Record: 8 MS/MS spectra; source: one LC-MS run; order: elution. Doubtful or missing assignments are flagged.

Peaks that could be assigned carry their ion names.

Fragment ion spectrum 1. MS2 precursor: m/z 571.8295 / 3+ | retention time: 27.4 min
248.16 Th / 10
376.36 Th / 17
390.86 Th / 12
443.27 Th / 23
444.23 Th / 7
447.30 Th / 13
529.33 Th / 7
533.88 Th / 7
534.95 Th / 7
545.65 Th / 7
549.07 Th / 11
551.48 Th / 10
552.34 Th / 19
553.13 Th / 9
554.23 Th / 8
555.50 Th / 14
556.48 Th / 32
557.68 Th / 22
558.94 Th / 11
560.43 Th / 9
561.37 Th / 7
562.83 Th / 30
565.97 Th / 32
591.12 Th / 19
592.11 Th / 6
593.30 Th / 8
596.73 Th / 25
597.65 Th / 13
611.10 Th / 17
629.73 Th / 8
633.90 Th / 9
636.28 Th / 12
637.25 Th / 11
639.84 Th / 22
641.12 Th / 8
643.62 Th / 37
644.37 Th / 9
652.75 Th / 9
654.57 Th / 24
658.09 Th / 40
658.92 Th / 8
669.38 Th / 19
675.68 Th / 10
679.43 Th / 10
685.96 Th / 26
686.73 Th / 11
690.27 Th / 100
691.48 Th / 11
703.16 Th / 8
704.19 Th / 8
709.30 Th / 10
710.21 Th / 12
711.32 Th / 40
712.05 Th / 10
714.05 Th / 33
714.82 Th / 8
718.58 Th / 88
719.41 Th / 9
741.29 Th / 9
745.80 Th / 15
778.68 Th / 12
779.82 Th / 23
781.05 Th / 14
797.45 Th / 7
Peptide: unassigned

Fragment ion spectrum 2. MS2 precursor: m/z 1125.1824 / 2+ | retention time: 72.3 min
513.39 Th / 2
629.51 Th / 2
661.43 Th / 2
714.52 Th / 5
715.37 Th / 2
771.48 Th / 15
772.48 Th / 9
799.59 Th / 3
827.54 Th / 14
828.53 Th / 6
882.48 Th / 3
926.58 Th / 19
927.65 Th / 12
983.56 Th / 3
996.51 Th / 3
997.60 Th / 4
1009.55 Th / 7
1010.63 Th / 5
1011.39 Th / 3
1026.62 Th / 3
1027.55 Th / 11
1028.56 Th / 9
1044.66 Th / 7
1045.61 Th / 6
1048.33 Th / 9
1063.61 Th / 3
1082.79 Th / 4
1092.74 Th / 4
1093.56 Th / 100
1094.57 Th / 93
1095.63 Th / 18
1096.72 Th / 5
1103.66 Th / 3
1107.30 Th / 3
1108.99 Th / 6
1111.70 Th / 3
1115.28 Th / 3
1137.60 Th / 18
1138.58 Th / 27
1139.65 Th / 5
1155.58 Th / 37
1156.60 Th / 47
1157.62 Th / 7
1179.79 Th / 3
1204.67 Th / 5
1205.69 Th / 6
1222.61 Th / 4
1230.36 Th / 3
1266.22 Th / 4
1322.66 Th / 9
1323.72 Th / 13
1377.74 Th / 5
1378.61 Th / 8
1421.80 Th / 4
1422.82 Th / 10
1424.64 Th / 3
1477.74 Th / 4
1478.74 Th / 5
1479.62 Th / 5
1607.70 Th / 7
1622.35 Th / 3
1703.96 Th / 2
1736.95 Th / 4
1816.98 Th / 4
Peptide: unidentified

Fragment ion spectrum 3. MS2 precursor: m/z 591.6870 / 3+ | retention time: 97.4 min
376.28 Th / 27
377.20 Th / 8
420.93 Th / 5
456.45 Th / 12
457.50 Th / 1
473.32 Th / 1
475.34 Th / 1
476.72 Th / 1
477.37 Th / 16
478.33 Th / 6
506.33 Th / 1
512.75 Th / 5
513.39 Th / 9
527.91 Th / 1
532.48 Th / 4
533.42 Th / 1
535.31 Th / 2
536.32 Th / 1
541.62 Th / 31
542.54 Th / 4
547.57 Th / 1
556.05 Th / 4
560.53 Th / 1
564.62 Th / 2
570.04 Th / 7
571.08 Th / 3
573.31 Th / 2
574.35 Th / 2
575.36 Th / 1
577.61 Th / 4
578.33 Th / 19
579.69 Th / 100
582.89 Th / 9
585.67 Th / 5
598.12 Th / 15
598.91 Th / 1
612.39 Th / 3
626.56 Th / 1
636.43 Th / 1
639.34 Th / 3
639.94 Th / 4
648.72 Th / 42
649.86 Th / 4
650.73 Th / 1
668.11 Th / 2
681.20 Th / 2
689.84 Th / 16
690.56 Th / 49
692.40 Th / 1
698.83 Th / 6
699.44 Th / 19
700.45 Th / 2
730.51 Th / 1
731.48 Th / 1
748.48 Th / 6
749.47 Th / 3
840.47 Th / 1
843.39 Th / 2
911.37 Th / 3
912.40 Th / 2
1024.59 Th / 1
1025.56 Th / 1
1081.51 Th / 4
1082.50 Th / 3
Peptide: none found

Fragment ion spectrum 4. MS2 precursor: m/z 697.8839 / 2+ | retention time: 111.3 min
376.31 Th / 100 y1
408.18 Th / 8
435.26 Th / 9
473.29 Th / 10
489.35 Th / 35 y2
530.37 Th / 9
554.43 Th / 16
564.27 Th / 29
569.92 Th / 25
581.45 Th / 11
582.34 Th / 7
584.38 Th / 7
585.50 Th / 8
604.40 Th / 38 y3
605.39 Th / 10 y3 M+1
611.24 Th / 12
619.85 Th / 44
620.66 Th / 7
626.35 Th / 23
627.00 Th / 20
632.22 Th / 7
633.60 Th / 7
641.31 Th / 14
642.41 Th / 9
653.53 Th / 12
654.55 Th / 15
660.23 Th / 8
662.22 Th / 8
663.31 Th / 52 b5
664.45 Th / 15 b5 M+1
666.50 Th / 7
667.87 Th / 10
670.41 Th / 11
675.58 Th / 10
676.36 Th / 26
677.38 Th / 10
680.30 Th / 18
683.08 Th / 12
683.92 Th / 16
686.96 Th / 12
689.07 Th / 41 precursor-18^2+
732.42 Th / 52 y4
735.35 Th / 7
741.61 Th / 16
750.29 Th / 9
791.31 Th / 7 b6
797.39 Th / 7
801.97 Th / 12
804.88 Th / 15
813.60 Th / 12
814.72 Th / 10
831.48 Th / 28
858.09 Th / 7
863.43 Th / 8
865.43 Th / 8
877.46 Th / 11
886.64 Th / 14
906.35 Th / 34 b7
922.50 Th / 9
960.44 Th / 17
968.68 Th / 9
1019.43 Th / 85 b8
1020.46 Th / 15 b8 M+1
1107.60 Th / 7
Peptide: (+229.16)-SGDSSQDLK(+229.16) 30%

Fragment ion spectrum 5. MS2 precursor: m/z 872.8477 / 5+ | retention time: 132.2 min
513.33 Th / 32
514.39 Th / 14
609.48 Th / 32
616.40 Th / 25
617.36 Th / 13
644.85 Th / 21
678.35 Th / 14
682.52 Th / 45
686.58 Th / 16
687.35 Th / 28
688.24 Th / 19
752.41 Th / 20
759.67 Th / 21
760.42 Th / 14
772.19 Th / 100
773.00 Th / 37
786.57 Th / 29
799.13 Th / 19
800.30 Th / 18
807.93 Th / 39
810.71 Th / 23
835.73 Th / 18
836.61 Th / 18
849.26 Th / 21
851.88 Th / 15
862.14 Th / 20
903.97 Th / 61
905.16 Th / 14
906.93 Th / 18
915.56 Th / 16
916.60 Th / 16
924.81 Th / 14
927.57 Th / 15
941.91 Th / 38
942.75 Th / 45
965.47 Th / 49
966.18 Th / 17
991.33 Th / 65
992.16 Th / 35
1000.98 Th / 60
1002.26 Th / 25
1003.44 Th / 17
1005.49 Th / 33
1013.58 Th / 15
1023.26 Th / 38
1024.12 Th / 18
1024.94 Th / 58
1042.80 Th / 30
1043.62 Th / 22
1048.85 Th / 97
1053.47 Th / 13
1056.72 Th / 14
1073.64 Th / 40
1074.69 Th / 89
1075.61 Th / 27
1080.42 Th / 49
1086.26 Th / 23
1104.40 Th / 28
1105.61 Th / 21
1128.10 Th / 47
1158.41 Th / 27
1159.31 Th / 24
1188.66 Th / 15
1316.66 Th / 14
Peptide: no peptide assigned

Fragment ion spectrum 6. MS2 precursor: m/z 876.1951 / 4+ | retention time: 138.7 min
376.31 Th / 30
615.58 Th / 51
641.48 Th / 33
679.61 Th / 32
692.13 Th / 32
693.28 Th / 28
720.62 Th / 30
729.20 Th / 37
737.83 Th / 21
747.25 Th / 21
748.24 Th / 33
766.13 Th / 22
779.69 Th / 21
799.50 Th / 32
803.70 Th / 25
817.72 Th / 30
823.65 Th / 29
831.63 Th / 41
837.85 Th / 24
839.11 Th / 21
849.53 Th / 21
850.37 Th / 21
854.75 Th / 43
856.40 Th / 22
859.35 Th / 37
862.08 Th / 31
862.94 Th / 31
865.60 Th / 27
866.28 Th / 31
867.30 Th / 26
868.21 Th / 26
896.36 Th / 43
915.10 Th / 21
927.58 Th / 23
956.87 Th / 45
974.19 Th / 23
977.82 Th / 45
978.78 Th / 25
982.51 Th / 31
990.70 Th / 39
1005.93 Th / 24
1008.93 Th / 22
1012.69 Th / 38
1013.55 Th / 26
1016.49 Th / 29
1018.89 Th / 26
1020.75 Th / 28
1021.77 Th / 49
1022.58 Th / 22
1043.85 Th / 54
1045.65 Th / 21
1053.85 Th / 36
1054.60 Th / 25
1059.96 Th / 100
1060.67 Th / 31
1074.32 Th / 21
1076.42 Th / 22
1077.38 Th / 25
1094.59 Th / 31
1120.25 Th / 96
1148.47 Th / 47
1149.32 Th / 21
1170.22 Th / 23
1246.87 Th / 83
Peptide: no peptide assigned

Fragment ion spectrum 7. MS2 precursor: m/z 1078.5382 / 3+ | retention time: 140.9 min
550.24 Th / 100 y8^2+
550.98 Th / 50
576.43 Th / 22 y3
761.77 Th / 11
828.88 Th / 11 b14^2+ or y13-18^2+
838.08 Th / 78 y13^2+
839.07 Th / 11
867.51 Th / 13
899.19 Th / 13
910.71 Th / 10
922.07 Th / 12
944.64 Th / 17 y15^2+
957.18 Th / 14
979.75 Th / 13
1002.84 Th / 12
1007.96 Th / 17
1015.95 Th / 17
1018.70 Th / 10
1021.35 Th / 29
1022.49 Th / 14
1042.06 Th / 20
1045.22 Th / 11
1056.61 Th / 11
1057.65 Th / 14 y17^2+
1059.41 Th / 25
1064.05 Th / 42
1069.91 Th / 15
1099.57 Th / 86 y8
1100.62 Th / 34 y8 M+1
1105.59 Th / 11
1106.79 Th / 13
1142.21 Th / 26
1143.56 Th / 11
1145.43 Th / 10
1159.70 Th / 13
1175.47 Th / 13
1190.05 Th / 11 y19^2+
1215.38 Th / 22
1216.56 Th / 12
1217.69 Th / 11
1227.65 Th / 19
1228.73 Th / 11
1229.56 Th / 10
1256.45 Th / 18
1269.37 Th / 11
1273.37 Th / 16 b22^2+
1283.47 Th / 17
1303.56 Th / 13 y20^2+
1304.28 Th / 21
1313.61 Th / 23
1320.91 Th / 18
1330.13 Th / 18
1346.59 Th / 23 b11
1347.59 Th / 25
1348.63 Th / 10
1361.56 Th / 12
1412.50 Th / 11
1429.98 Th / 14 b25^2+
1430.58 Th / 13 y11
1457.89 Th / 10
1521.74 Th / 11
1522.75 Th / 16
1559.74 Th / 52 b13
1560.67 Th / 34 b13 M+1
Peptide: (+42.01)-TAAENVC(+125.05)YTLINVPM(+15.99)DSEPPSEISLK(+229.16) 90%
Monoisotopic mass: 3232.5722 Da; Cleavages seen: 10 of 25; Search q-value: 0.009

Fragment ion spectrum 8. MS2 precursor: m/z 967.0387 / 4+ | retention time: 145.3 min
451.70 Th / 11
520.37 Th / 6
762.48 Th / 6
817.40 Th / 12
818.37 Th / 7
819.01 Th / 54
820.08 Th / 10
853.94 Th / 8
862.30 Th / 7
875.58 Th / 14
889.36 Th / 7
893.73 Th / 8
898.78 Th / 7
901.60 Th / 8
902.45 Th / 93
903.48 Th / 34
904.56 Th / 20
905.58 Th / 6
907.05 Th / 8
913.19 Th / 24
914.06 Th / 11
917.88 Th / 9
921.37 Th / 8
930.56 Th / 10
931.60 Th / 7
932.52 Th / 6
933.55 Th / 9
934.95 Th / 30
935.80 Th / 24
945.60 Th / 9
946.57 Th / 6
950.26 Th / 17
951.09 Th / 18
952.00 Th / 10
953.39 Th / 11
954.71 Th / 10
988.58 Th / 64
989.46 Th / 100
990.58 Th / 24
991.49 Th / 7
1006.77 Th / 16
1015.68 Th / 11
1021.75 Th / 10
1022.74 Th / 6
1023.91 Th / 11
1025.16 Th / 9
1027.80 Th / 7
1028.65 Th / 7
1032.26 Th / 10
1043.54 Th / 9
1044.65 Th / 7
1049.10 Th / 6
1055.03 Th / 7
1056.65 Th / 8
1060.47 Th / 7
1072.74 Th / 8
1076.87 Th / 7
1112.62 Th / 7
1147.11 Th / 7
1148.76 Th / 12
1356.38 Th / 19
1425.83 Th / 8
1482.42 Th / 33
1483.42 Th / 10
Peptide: no reliable match

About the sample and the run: The sample was prepared from Mus musculus. The study developed a mass spectrometric method to detect selenium incorporated into proteins in place of sulfur, focusing on thermogenic adipose tissue in mice. It examined facultative selenocysteine incorporation at cysteine sites such as UCP1 C253 and the effect of dietary selenium supplementation. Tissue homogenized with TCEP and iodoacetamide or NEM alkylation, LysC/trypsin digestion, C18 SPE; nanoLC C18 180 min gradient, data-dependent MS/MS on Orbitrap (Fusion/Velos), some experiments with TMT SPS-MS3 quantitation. Enzyme used for proteolysis: trypsin. Mass spectrometer: LTQ Orbitrap Velos. Fragmentation method: CID. Expect fragment mass errors of up to 0.5 m/z.